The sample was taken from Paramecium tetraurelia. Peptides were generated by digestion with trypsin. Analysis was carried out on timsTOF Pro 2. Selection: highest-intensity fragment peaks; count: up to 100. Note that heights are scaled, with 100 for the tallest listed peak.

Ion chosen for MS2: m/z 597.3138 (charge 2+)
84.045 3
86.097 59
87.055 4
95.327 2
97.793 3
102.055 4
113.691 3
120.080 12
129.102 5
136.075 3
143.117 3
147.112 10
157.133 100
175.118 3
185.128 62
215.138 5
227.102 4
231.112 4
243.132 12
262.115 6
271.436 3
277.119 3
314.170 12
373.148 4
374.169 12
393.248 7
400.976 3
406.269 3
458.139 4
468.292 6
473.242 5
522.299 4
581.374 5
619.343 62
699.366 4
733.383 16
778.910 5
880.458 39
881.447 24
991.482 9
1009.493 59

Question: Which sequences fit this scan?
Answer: ALEFNPEFVK (prob. 99%)

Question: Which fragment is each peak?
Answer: {"immonium E-H2O": 84.05, "immonium L/I": 86.10, "immonium N": 87.06, "immonium E": 102.06, "immonium F": 120.08, "y1-H2O": 129.10, "y1": 147.11, "a2": 157.13, "b2": 185.13, "internal-LE-CO": 215.14, "internal-PE": 227.10, "internal-LE": 243.13, "internal-FN": 262.12, "internal-EF": 277.12, "b3": 314.17, "internal-PEF": 374.17, "y3": 393.25, "y5": 619.34, "y6": 733.38, "y7": 880.46, "y8-H2O": 991.48, "y8": 1009.49}

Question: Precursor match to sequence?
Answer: The theoretical m/z is 597.3137, which gives an error of +0.2 ppm.

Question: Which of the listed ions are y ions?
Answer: y1, y3, y5, y6, y7 and y8.